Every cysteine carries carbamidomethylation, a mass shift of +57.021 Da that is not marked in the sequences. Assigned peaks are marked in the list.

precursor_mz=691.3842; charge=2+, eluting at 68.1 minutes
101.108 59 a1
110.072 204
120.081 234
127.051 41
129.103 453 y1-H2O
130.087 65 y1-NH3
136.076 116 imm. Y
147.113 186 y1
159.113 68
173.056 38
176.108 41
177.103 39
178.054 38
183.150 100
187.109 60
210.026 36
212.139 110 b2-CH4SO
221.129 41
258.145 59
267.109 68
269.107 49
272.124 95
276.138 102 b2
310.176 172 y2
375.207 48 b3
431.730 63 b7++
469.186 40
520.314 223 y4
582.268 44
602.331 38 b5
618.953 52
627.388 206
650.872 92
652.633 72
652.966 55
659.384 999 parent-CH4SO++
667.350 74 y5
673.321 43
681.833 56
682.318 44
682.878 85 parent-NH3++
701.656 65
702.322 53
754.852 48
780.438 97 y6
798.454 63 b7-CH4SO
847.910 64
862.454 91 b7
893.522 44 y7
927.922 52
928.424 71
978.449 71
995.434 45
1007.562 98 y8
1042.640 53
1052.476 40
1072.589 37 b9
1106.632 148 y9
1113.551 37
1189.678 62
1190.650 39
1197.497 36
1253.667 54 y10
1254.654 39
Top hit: KM(+15.99)VNILM(+15.99)PLYK (99%)
Molecular formula: C63H108N14O16S2 | Backbone bonds with an ion: 9 of 10 | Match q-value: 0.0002 | Protein: Uncharacterized protein (WBGene00103107, A0A454XRW9) | Protein's organism: Pristionchus pacificus | Precursor neutral mass: 1380.754 Da

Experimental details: Species listed for the study: Caenorhabditis briggsae and Pristionchus pacificus. Conditions of this sample: material: whole animals (gravid adults); genotype: wild type; treatment: IgG control (rabbit IgG); time: adult; extract: immunoprecipitation. Digest: trypsin. Spectra were acquired by HCD fragmentation; the instrument was Q Exactive Plus.